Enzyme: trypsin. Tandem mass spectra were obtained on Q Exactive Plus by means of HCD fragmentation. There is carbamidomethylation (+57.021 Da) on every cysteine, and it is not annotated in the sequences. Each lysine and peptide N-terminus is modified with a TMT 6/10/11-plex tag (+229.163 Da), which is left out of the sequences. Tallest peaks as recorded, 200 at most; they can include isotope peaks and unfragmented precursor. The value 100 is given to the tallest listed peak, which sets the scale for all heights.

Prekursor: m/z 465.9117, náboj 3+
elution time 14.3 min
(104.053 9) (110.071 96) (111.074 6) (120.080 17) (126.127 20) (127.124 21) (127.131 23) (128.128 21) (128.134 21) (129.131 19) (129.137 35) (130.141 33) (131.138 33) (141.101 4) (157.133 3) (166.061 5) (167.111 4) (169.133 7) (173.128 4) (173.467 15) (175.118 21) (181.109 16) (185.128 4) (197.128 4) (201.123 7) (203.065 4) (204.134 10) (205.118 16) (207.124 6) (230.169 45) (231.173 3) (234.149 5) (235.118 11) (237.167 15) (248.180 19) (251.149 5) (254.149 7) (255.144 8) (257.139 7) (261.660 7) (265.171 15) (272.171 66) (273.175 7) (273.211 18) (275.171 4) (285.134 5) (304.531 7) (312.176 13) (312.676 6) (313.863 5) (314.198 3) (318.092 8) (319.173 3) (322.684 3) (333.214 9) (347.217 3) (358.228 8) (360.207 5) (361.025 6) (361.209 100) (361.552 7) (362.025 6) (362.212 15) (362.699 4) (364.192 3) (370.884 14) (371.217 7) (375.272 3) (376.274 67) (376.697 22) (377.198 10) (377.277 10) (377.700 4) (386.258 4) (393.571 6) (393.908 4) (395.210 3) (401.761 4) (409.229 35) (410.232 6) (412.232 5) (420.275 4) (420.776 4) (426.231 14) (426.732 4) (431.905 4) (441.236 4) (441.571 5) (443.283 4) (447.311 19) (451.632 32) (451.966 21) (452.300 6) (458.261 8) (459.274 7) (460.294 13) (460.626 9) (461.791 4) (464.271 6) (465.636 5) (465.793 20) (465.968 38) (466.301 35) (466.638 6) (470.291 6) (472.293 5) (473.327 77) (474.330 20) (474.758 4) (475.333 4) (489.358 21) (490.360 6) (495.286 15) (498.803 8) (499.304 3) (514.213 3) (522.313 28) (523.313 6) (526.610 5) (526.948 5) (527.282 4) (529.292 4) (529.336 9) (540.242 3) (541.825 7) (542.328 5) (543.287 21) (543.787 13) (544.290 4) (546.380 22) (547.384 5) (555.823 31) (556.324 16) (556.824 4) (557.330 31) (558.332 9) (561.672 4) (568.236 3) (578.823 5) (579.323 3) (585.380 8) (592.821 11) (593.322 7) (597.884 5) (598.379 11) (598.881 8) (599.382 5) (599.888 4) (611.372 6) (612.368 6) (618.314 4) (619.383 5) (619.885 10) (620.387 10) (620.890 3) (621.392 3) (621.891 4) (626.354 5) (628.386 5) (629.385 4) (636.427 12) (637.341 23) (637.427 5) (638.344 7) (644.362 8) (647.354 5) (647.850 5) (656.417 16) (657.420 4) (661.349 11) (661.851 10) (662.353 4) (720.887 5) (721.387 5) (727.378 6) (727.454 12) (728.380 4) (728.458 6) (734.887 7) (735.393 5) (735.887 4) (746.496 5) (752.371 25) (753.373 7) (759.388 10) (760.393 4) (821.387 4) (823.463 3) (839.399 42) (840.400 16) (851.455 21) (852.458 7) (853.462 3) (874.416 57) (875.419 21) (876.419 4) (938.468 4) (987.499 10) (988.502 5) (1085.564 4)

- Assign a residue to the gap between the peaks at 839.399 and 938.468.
  Between the peaks lies a gap of 99.069, matching valine (V), for which the residue mass is 99.068.

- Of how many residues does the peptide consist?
  Residues: 10.

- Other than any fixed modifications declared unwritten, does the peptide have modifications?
  No reportable modification.

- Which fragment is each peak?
  175.118 (y1) | 272.171 (y2) | 409.229 (y3) | 205.118 (y3 2+) | 522.313 (y4) | 261.660 (y4 2+) | 637.341 (y5) | 319.173 (y5 2+) | 752.371 (y6) | 839.399 (y7) | 938.468 (y8) | 361.209 (b1) | 458.261 (b2) | 557.330 (b3) | 644.362 (b4) | 759.388 (b5) | 874.416 (b6) | 987.499 (b7) | 255.144 (y2-NH3) | 821.387 (y7-H2O) | 626.354 (b4-H2O) | 333.214 (a1) | 529.336 (a3) | 169.133 (int(PV-CO)) | 197.128 (int(PV)) | 203.065 (int(SD)) | 207.124 (int(HP-CO)) | 235.118 (int(HP)) | 251.149 (int(LH)) | 318.092 (int(SDD)) | 514.213 (int(PVSDD)) | 104.053 (immonium M) | 110.071 (immonium H) | 230.169 (cleaved tag) | 126.127 (reporter ion) | 127.124 (reporter ion) | 127.131 (reporter ion) | 128.128 (reporter ion) | 128.134 (reporter ion) | 129.131 (reporter ion) | 129.137 (reporter ion) | 130.141 (reporter ion) | 131.138 (reporter ion) | 111.074 (immonium H iso1) | 231.173 (cleaved tag iso1) | 273.175 (y2 iso1) | 362.212 (b1 iso1) | 410.232 (y3 iso1) | 523.313 (y4 iso1) | 558.332 (b3 iso1) | 638.344 (y5 iso1) | 753.373 (y6 iso1) | 760.393 (b5 iso1) | 840.400 (y7 iso1) | 875.419 (b6 iso1) | 876.419 (b6 iso2) | 988.502 (b7 iso1)

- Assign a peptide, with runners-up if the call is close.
  MPVSDDLHPR 99%

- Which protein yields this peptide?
  RmlD-like substrate binding domain-containing protein (CTHT_0047820, G0SAU5, Chaetomium thermophilum), residues 165 to 174.